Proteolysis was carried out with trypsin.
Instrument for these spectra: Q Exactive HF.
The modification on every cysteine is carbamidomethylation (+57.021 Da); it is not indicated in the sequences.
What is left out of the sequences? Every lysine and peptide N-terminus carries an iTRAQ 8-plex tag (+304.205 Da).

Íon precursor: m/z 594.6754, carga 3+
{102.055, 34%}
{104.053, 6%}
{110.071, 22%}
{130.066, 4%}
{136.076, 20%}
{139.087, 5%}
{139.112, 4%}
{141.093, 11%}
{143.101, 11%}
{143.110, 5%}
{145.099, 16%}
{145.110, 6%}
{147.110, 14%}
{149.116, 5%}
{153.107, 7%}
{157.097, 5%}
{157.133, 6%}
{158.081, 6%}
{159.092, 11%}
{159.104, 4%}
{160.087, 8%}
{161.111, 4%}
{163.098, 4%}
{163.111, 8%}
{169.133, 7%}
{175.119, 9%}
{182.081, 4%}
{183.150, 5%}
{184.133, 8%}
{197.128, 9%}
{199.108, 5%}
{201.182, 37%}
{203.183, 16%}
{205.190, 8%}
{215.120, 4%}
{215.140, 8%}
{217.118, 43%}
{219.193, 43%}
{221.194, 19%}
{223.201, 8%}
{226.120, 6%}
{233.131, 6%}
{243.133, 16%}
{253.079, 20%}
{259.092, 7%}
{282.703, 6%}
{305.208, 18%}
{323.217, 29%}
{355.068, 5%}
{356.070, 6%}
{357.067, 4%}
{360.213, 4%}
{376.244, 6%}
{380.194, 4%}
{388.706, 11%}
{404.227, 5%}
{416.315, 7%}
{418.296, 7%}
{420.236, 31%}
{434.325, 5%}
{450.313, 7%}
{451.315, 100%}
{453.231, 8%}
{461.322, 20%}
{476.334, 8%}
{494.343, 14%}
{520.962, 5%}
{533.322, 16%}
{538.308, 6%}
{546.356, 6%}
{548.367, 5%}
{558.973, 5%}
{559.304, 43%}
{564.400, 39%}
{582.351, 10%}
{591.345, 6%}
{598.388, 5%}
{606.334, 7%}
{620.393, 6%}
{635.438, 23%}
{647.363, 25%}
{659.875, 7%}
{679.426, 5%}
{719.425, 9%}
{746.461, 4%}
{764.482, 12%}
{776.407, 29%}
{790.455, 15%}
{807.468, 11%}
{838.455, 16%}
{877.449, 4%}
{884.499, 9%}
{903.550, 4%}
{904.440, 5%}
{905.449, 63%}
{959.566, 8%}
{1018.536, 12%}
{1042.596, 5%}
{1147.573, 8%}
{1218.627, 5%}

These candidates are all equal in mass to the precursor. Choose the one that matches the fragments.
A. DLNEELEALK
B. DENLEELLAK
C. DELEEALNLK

Result: A, DLNEELEALK.

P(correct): 99%
Assigned peaks:
451.315: y1
564.400: y2
282.703: y2(2+)
635.438: y3
764.482: y4
420.236: b1
533.322: b2
647.363: b3
776.407: b4
905.449: b5
1018.536: b6
1147.573: b7
1218.627: b8
746.461: y4-18
877.449: a5
102.055: imm E